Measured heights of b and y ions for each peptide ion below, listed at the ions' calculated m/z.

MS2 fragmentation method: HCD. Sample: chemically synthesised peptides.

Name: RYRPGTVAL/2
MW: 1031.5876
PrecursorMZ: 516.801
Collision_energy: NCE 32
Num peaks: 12
132.102 57 y(1)
203.139 100 y(2)
315.677 8 b(5) 2+
320.172 7 b(2)
366.201 29 b(6) 2+
415.735 40 b(7) 2+
438.751 7 y(8) 2+
451.254 83 b(8) 2+
476.273 35 b(3)
557.329 42 y(6)
713.430 8 y(7)
876.494 48 y(8)

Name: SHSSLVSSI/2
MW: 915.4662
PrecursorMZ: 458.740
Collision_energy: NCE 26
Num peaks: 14
110.071 1 imm H
132.102 73 y(1)
219.134 93 y(2)
225.098 21 b(2)
306.166 37 y(3)
312.130 9 b(3)
349.677 5 b(7) 2+
393.193 2 b(8) 2+
399.162 12 b(4)
405.234 2 y(4)
512.246 74 b(5)
611.315 100 b(6)
698.347 39 b(7)
785.379 25 b(8)

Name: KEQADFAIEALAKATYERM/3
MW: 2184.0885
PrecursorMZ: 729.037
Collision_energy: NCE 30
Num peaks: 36
150.058 12 y(1)
258.145 6 b(2)
306.159 12 y(2)
386.203 12 b(3)
435.202 12 y(3)
449.726 24 y(7) 2+
452.232 6 b(8) 2+
457.241 6 b(4)
485.245 24 y(8) 2+
516.753 29 b(9) 2+
541.787 18 y(9) 2+
552.272 24 b(10) 2+
572.267 12 b(5)
577.305 18 y(10) 2+
598.265 6 y(4)
641.827 12 y(11) 2+
698.369 12 y(12) 2+
699.313 35 y(5)
719.336 6 b(6)
733.887 18 y(13) 2+
743.899 12 b(14) 2+
770.350 100 y(6)
790.373 29 b(7)
807.421 24 y(14) 2+
864.935 24 y(15) 2+
898.445 65 y(7)
900.453 24 y(16) 2+
903.457 18 b(8)
964.483 29 y(17) 2+
1029.004 35 y(18) 2+
1032.500 18 b(9)
1103.537 35 b(10)
1153.603 12 y(10)
1216.621 12 b(11)
1282.646 12 y(11)
1287.658 12 b(12)

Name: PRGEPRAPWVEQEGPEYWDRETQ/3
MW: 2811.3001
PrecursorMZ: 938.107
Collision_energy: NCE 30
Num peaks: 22
147.076 47 y(1)
248.124 51 y(2)
254.161 38 b(2)
347.193 28 b(6) 2+
382.712 15 b(7) 2+
440.225 100 b(4)
533.268 77 y(4)
612.270 11 y(9) 2+
638.333 60 b(11) 2+
648.295 11 y(5)
702.363 11 b(12) 2+
766.884 75 b(13) 2+
795.395 23 b(14) 2+
834.374 21 y(6)
908.442 47 b(16) 2+
989.974 21 b(17) 2+
997.437 32 y(7)
1140.527 66 b(19) 2+
1187.048 85 y(19) 2+
1223.533 17 y(9)
1280.554 92 y(10)
1537.655 17 y(12)

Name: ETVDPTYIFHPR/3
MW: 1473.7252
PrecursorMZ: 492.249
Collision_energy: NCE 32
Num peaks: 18
175.119 9 y(1)
205.119 2 y(3) 2+
231.098 10 b(2)
272.172 50 y(2)
278.653 4 y(4) 2+
335.195 4 y(5) 2+
409.231 39 y(3)
416.727 14 y(6) 2+
445.193 2 b(4)
467.251 13 y(7) 2+
515.777 66 y(8) 2+
556.299 100 y(4)
573.291 11 y(9) 2+
643.293 1 b(6)
669.383 78 y(5)
832.446 89 y(6)
933.494 51 y(7)
1030.547 11 y(8)

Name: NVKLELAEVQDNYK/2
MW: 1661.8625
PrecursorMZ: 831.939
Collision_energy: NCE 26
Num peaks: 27
147.113 5 y(1)
214.119 22 b(2)
310.176 8 y(2)
342.214 14 b(3)
424.219 13 y(3)
455.298 38 b(4)
539.246 12 y(4)
584.340 27 b(5)
667.305 16 y(5)
697.424 19 b(6)
725.383 100 y(12) 2+
758.886 4 b(13) 2+
766.373 17 y(6)
768.461 11 b(7)
774.917 10 y(13) 2+
895.416 27 y(7)
897.504 9 b(8)
966.453 42 y(8)
996.572 9 b(9)
1079.537 32 y(9)
1124.631 4 b(10)
1208.579 41 y(10)
1239.658 5 b(11)
1321.663 45 y(11)
1353.701 3 b(12)
1449.758 10 y(12)
1516.764 2 b(13)

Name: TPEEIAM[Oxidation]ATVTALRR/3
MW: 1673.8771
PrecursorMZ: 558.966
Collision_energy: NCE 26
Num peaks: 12
175.119 7 y(1)
199.108 23 b(2)
328.150 11 b(3)
444.275 5 y(8) 2+
457.193 11 b(4)
517.792 12 y(9) 2+
553.311 100 y(10) 2+
570.277 5 b(5)
609.853 36 y(11) 2+
674.374 46 y(12) 2+
738.896 61 y(13) 2+
787.422 14 y(14) 2+